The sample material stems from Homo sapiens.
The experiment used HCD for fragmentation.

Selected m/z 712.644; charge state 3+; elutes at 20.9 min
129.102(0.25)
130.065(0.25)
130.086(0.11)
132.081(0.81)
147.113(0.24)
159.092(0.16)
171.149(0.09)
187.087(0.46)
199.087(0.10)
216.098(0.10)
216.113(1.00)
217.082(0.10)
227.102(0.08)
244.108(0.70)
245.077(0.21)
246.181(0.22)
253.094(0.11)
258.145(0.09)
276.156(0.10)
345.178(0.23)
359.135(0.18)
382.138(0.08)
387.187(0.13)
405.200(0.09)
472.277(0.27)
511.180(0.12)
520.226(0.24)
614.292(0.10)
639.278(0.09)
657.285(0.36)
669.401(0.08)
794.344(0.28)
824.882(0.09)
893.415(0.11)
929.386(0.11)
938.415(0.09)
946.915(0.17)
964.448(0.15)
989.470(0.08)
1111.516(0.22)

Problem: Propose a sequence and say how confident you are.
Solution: GWDESQANHFAVHHDEEK 0.99

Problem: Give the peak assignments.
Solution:
- 129.10: y1-H2O
- 130.09: y1-NH3
- 147.11: y1
- 159.09: W immonium
- 216.10: internal SQ
- 216.11: a2
- 217.08: internal ES
- 244.11: b2
- 245.08: internal DE
- 253.09: internal HD
- 258.15: y2-H2O
- 276.16: y2
- 359.14: b3
- 382.14: internal HDE
- 387.19: y3-H2O
- 405.20: y3
- 511.18: internal HDEE
- 520.23: y4
- 639.28: y5-H2O
- 657.29: y5
- 794.34: y6
- 824.88: y14++
- 893.42: y7
- 946.92: y16++
- 964.45: y8
- 1111.52: y9

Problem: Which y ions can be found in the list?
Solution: y1, y2, y3, y4, y5, y6, y7, y8, y9, y14 and y16.